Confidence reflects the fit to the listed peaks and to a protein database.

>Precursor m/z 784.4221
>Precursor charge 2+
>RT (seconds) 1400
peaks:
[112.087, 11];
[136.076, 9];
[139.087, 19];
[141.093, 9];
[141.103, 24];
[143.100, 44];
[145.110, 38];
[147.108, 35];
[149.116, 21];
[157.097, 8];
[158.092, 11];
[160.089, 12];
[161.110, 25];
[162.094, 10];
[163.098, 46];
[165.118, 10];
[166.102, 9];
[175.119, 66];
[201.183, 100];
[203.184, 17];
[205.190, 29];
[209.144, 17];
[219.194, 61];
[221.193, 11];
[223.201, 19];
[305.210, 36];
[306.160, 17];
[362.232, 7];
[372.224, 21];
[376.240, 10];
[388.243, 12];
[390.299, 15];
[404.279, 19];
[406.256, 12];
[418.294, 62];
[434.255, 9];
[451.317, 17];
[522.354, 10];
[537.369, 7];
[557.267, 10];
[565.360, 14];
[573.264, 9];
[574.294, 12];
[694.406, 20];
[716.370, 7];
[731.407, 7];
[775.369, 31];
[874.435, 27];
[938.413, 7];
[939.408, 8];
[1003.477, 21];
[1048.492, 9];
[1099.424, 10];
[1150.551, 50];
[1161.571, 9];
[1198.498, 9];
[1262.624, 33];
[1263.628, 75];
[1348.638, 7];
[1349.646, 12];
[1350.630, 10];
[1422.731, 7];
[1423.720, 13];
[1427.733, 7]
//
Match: [iTRAQ8plex]-LFEVGGSPSNTR (secure)
Modifications: an iTRAQ 8-plex tag on the N-terminus | Elemental formula: C61[13C]7H110N19[15N]O22 | Intensity explained: 29% | Bond coverage: 6 of 11 | Order taken from the database: G5-S7, P8-T11
Peak identities:
- y1, 175.12
- y5, 574.29
- y8, 775.37
- y9, 874.44
- y10, 1003.48
- y11, 1150.55
- b1, 418.29
- b2, 565.36
- b3, 694.41
- y1-NH3, 158.09
- y5-NH3, 557.27
- a1, 390.30
- a2, 537.37
- Imm-R-NH3, 112.09
- tag ion, 305.21

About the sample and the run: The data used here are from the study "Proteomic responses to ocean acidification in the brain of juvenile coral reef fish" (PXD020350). The biological source of the sample is Acanthochromis polyacanthus. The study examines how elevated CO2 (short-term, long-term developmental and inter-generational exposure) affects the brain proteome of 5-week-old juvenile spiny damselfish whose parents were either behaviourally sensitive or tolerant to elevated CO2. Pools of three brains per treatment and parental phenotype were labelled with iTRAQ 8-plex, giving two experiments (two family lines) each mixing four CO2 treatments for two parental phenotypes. Sample details: material: whole brain; time: juvenile, 5 weeks old; extract: protein, tryptic peptides, SCX fractionated; mixed channels: control and elevated CO2 (short-term, long-term, inter-generational) for sensitive and tolerant parental phenotypes. Protease: trypsin. Instrument used: Q Exactive HF.